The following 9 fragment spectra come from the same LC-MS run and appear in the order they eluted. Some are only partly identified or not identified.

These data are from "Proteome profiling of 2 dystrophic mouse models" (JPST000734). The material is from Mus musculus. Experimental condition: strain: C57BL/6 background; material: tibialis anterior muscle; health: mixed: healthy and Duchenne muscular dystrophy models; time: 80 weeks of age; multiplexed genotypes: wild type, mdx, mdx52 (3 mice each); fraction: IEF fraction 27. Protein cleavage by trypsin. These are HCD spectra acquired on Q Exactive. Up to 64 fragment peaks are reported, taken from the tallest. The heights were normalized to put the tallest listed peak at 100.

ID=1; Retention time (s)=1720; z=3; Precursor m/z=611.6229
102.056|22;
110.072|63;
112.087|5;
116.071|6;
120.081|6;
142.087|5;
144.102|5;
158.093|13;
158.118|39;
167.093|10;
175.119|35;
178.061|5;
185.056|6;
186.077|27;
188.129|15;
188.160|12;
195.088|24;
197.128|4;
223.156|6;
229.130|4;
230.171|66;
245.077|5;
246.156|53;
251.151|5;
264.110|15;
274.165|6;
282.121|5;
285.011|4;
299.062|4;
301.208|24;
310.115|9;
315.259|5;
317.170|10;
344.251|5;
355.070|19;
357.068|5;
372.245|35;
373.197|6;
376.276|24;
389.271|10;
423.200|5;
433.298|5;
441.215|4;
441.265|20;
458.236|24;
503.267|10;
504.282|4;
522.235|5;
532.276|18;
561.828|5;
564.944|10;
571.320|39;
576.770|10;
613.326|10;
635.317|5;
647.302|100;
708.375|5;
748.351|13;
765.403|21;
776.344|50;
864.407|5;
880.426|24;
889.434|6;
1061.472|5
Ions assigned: 175.119 y1 +R | 246.156 y2 +A | 522.235 y4 +M(ox)E | 635.317 y5 +L | 301.208 b1 +(tmt)-A | 372.245 b2 +A | 532.276 b3 +C(cam) | 647.302 b4 +D | 776.344 b5 +E | 889.434 b6 +I | 1061.472 b8 +N(deam)G | 158.093 y1-NH3 | 229.130 y2-NH3 | 458.236 y4-CH4SO | 571.320 y5-CH4SO | 708.375 y6-CH4SO | 765.403 y7-CH4SO | 880.426 y8-CH4SO | 344.251 a2 | 504.282 a3 | 748.351 a5 | 167.093 internal GH-CO | 195.088 internal GH | 223.156 internal HL-CO | 245.077 internal DE | 251.151 internal HL | 310.115 internal N(deam)GH | 423.200 internal IN(deam)GH | 102.056 imm E | 110.072 imm H | 112.087 imm R-NH3 | 230.171 cleaved tag
Match: (tmt)-AAC(cam)DEIN(deam)GHLM(ox)EAR
Probability: 0.90
Alternatives: none found
Mass error: +4.0 ppm; Source protein: Nesprin-1 (Syne1, Q6ZWR6); Protein's organism: Mus musculus; Measured neutral mass: 1831.847 Da

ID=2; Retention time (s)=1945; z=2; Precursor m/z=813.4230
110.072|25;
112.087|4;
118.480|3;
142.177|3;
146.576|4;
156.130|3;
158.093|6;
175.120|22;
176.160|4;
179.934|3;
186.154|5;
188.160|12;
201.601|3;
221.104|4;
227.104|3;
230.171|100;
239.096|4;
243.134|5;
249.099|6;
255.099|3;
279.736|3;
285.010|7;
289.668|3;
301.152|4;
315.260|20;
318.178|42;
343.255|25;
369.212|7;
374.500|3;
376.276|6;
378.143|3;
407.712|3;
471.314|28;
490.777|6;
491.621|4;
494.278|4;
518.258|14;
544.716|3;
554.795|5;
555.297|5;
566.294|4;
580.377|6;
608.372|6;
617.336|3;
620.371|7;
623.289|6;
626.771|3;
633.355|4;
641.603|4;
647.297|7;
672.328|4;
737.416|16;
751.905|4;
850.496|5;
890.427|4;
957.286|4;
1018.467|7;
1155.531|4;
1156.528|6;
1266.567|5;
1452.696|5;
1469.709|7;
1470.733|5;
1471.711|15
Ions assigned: 175.120 y1 +R | 318.178 y2 +E(me) | 518.258 y4 +AE | 647.297 y5 +E | 1018.467 y8 +ELE | 1155.531 y9 +H | 343.255 b1 +(tmt)-I | 471.314 b2 +Q | 608.372 b3 +H | 737.416 b4 +E | 850.496 b5 +L | 554.795 b7 2+ +EE | 158.093 y1-NH3 | 301.152 y2-NH3 | 1266.567 y10-NH3 | 315.260 a1 | 580.377 a3 | 243.134 internal EL | 110.072 imm H | 112.087 imm R-NH3 | 230.171 cleaved tag | 555.297 b7 2+ isotope | 1156.528 y9 isotope
Match: (tmt)-IQHELEEAEE(me)R
Probability: 0.45
Alternatives: (tmt)-LQHELEEAEE(me)R (confidence 0.45)
Measured neutral mass: 1624.831 Da

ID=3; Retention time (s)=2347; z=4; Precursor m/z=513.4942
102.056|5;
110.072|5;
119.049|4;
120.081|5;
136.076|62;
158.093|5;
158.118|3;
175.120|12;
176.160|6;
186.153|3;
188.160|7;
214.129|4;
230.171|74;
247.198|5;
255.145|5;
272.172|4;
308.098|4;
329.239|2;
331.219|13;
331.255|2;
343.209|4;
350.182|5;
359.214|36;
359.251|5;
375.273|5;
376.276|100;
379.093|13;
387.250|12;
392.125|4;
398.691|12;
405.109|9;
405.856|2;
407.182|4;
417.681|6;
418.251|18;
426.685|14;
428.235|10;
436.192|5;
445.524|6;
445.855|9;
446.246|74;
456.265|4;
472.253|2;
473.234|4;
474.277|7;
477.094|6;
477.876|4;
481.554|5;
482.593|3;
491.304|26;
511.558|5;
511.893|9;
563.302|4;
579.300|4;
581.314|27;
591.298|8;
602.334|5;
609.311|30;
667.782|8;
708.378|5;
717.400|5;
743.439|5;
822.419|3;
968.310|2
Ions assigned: 376.276 y1 +K(tmt) | 491.304 y2 +D | 359.214 b1 +(tmt)-E | 446.246 b2 +S | 609.311 b3 +Y | 708.378 b4 +V | 822.419 b5 +N | 359.251 y1-NH3 | 474.277 y2-NH3 | 426.685 y5-NH3 2+ | 428.235 b2-H2O | 591.298 b3-H2O | 331.219 a1 | 418.251 a2 | 581.314 a3 | 379.093 internal NPE(ca) | 102.056 imm E | 136.076 imm Y | 230.171 cleaved tag
Match: (tmt)-ESYVNLC(cam)SNPEDK(tmt) with a calcium ion in place of two protons (+37.947 Da) (unlocalised)
Probability: 0.90
Alternatives: none found
Source protein: Cullin-5 (Cul5, Q9D5V5); Protein's organism: Mus musculus; Measured neutral mass: 2049.948 Da

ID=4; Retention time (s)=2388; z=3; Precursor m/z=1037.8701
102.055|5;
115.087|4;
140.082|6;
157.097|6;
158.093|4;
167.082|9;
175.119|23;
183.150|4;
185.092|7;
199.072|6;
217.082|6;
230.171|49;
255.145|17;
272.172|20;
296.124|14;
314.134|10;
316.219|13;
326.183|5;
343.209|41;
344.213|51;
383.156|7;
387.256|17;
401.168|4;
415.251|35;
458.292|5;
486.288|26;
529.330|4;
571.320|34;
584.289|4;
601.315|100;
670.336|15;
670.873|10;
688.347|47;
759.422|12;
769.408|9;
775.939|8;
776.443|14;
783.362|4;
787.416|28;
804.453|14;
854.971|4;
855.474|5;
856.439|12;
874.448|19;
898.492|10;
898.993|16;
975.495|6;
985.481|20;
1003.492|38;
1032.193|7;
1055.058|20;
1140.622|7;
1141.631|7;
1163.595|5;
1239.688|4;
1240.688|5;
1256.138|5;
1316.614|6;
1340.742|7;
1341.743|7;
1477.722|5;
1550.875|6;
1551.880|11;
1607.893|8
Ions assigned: 175.119 y1 +R | 272.172 y2 +P | 343.209 y3 +A | 571.320 y5 +VE | 783.362 y7 +D(-h2o)D | 1140.622 y8 +K(tmt) | 1239.688 y9 +V | 1340.742 y10 +T | 670.873 y10 2+ | 1550.875 y12 +PI | 775.939 y12 2+ | 1607.893 y13 +G | 804.453 y13 2+ | 854.971 y14 2+ +T | 898.492 y15 2+ +S | 1055.058 y18 2+ +PSE | 1256.138 y22 2+ | 344.213 b1 +(tmt)-N | 415.251 b2 +A | 486.288 b3 +A | 601.315 b4 +D | 688.347 b5 +S | 787.416 b6 +V | 874.448 b7 +S | 1003.492 b8 +E | 1316.614 b11 +PSE | 158.093 y1-NH3 | 255.145 y2-NH3 | 326.183 y3-NH3 | 584.289 b4-NH3 | 670.336 b5-H2O | 769.408 b6-H2O | 856.439 b7-H2O | 985.481 b8-H2O | 316.219 a1 | 387.256 a2 | 458.292 a3 | 759.422 a6 | 975.495 a8 | 1032.193 p-NH3 3+ | 157.097 internal PS-CO | 167.082 internal PS-H2O | 185.092 internal PS | 199.072 internal SE-H2O | 217.082 internal SE | 296.124 internal SEP-H2O | 314.134 internal SEP | 401.168 internal SEPS | 102.055 imm E | 230.171 cleaved tag | 776.443 y12 2+ isotope | 855.474 y14 2+ isotope | 898.993 y15 2+ isotope | 1141.631 y8 isotope | 1240.688 y9 isotope | 1341.743 y10 isotope | 1551.880 y12 isotope
Match: (tmt)-NAADSVSEPSESTGPITVK(tmt)D(-h2o)DVEAPR
Probability: 0.45
Alternatives: (tmt)-NAADSVSEPSESTGPITVK(tmt)DD(-h2o)VEAPR (confidence 0.45)
Source protein: Titin (Ttn, A2ASS6); Protein's organism: Mus musculus; Measured neutral mass: 3110.588 Da

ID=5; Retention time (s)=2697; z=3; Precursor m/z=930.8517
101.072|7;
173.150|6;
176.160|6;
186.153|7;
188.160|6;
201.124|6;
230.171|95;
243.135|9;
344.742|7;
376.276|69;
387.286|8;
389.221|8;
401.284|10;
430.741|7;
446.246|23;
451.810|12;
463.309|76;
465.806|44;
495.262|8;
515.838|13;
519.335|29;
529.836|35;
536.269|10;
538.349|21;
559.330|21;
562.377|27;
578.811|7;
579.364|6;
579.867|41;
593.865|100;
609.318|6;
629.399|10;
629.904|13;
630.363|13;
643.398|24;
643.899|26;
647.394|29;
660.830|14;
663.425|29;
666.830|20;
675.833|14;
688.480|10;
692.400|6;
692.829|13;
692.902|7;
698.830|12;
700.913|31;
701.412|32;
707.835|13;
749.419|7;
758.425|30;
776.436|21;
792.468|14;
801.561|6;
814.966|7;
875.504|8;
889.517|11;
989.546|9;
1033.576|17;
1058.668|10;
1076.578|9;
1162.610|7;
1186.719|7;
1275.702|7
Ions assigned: 376.276 y1 +K(tmt) | 519.335 y2 +E(me) | 647.394 y3 +Q | 776.436 y4 +E | 889.517 y5 +L | 1033.576 y7 +GS | 1162.610 y8 +E | 1275.702 y9 +L | 688.480 b2 +(tmt)-TK(tmt) | 344.742 b2 2+ | 801.561 b3 +L | 401.284 b3 2+ | 465.806 b4 2+ +E | 1058.668 b5 +Q | 529.836 b5 2+ | 1186.719 b6 +Q | 593.865 b6 2+ | 643.398 b7 2+ +V | 700.913 b8 2+ +D | 758.425 b9 2+ +D | 814.966 b10 2+ +L | 630.363 y3-NH3 | 692.400 b8-NH3 2+ | 749.419 b9-H2O 2+ | 201.124 internal SL | 243.135 internal LE | 101.072 imm Q | 230.171 cleaved tag | 643.899 b7 2+ isotope | 692.902 b8-NH3 2+ isotope | 701.412 b8 2+ isotope
Match: (tmt)-TK(tmt)LEQQVDDLEGSLEQE(me)K(tmt)
Probability: 0.90
Alternatives: none found
Mass error: +2.4 ppm; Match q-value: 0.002; Measured neutral mass: 2789.533 Da

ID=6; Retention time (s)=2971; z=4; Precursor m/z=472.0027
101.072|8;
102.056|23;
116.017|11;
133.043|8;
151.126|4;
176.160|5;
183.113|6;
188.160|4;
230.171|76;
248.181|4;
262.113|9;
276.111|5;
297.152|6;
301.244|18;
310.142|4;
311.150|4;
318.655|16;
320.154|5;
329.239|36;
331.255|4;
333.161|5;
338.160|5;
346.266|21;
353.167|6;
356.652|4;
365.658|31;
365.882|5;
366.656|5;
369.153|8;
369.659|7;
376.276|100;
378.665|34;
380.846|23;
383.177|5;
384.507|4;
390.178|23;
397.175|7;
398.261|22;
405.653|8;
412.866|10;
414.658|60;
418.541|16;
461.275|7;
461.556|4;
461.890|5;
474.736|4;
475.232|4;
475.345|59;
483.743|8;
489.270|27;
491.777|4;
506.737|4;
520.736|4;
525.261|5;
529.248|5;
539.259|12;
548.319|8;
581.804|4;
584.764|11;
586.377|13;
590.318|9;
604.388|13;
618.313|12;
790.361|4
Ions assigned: no assignments
Match: not identified
Measured neutral mass: 1883.982 Da

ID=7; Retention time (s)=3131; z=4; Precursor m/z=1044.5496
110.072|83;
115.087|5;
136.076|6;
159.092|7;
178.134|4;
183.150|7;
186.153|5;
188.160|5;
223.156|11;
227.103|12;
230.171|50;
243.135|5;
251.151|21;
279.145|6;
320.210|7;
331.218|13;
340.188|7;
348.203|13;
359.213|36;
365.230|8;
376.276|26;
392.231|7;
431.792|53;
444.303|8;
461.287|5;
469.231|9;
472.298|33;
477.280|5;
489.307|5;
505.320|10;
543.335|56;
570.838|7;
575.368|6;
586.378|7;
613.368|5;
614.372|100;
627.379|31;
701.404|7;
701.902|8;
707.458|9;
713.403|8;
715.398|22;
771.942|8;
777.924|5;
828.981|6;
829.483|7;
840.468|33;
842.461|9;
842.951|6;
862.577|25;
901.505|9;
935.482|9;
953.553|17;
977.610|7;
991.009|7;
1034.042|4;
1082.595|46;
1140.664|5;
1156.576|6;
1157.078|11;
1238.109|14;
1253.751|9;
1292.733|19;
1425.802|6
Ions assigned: 376.276 y1 +K(tmt) | 505.320 y2 +E | 862.577 y3 +K(tmt) | 431.792 y3 2+ | 977.610 y4 +D | 489.307 y4 2+ | 1140.664 y5 +Y | 570.838 y5 2+ | 1253.751 y6 +L | 627.379 y6 2+ | 1425.802 y8 +GD | 713.403 y8 2+ | 777.924 y9 2+ +E | 935.482 y11 2+ +WE | 1156.576 y15 2+ | 1238.109 y16 2+ +Y | 359.213 b1 +(tmt)-E | 472.298 b2 +I | 543.335 b3 +A | 614.372 b4 +A | 840.468 b6 +PE | 953.553 b7 +L | 1082.595 b8 +E | 1292.733 b10 +PL | 715.398 b11 2+ +H | 771.942 b12 2+ +L | 991.009 y12-NH3 2+ | 331.218 a1 | 444.303 a2 | 586.378 a4 | 223.156 internal LH-CO | 227.103 internal PE | 243.135 internal EL | 251.151 internal LH | 340.188 internal PEL | 348.203 internal PLH | 461.287 internal PLHL | 469.231 internal PELE | 110.072 imm H | 136.076 imm Y | 159.092 imm W | 230.171 cleaved tag | 1157.078 y15 2+ isotope
Match: (tmt)-EIAAPELEPLHLRYGQEQWEEGDLYDK(tmt)EK(tmt) at M+2
Probability: 0.85
Alternatives: (tmt)-EIAAPELEPLHLRYGQEQ(deam)WEEGDLYDK(tmt)EK(tmt) at M+1 (confidence 0.05); (tmt)-EIAAPELEPLHLRYGQ(deam)EQWEEGDLYDK(tmt)EK(tmt) at M+1 (confidence 0.05)
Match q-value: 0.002; Source protein: Titin (Ttn, A2ASS6); Protein's organism: Mus musculus; Measured neutral mass: 4174.169 Da (M+2 peak)

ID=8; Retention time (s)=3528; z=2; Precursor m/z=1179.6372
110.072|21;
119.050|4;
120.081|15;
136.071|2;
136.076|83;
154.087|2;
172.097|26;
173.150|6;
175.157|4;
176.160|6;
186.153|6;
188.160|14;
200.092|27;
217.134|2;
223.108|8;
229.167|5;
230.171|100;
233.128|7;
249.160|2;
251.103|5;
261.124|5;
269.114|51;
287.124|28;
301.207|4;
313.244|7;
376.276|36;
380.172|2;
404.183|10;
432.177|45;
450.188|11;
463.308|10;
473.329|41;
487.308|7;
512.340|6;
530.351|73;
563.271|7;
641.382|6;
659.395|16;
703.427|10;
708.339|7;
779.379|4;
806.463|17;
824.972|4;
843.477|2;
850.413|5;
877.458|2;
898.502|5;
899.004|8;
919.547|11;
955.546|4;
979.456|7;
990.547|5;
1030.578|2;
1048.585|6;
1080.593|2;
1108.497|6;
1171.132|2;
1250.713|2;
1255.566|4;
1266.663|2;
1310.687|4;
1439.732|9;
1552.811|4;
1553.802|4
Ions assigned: 376.276 y1 +K(tmt) | 473.329 y2 +P | 530.351 y3 +G | 659.395 y4 +E | 806.463 y5 +F | 919.547 y6 +I | 1048.585 y7 +E | 1310.687 b8 | 1439.732 b9 +E | 1552.811 b10 +I | 512.340 y3-H2O | 641.382 y4-H2O | 1030.578 y7-H2O | 1171.132 p-NH3 2+ | 120.081 imm F | 136.076 imm Y | 230.171 cleaved tag | 1553.802 b10 isotope
Match: (tmt)-VSYIFNEK(succ)EIFEGPK(tmt)
Probability: 0.85
Alternatives: none found
Mass error: +1.6 ppm; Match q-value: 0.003; Source protein: Myomesin-1 (Myom1, Q62234); Protein's organism: Mus musculus; Measured neutral mass: 2357.260 Da

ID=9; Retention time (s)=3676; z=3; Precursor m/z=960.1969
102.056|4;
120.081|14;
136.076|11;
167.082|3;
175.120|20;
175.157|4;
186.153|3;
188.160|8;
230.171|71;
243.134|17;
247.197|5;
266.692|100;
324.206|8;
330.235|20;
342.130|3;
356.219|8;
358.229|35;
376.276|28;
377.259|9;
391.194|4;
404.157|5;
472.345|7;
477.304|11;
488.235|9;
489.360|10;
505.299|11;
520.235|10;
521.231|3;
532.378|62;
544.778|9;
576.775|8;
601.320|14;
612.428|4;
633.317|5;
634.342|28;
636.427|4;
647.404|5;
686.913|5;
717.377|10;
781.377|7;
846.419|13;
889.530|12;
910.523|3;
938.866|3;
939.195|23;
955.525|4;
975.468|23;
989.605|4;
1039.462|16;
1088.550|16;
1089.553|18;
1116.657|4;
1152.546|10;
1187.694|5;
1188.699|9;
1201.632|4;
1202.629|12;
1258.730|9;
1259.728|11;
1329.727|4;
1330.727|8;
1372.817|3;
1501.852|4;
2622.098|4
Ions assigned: 532.378 y3 +K(tmt)GV | 266.692 y3 2+ | 647.404 y4 +D | 324.206 y4 2+ | 889.530 y6 +LE | 1116.657 y8 +QV | 1187.694 y9 +A | 1258.730 y10 +A | 358.229 b1 +(tmt)-Q | 505.299 b2 +F | 634.342 b3 +E | 781.377 b4 +M(ox) | 1039.462 b6 +EE | 1152.546 b7 +L | 717.377 b4-CH4SO | 846.419 b5-CH4SO | 975.468 b6-CH4SO | 1088.550 b7-CH4SO | 1201.632 b8-CH4SO | 330.235 a1 | 477.304 a2 | 938.866 p-CH4SO 3+ | 356.219 internal ELI | 102.056 imm E | 120.081 imm F | 230.171 cleaved tag | 1089.553 b7-CH4SO isotope | 1259.728 y10 isotope
Match: (tmt)-QFEM(ox)EELILELAAQVLEDK(tmt)GV
Probability: 0.90
Alternatives: none found
Mass error: +8.2 ppm; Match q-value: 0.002; Source protein: Calsequestrin-1 (Casq1, O09165); Protein's organism: Mus musculus; Measured neutral mass: 2877.569 Da